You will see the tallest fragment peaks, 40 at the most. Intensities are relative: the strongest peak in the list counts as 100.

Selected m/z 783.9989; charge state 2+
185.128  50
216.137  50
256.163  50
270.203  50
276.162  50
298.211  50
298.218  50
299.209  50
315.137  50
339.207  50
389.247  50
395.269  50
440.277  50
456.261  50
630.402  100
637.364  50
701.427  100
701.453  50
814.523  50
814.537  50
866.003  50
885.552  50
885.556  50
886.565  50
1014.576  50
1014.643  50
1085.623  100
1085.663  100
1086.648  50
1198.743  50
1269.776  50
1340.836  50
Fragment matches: y(2) at 276.162; y(3) at 389.247; y(6) at 630.402; y(7) at 701.427; y(8) at 814.523; y(9) at 885.552; y(10) at 1014.576; y(11) at 1085.623; y(13) at 1269.776; b(3) at 298.211; internal-LAA at 256.163
Leading candidate: LLAALAEALAAAVITR
Match confidence: high, 98%
Theoretical neutral mass: 1565.9505 Da
Error: +20.9 ppm
Matched intensity: 39%
Cleavages seen: 9 of 15
From protein: Uncharacterized protein (CHLRE_02g087150v5, A0A2K3E125)
Residues the ladder does not order: L1-A3, A4-L5, A11-V13, T15-R16

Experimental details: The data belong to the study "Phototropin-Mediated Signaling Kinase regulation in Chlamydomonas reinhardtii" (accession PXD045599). Sample: Chlamydomonas reinhardtii. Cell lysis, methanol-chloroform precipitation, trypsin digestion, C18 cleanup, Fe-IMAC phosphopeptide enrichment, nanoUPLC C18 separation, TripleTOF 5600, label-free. The protein sample was treated with trypsin for digestion. Data were collected on TripleTOF 5600.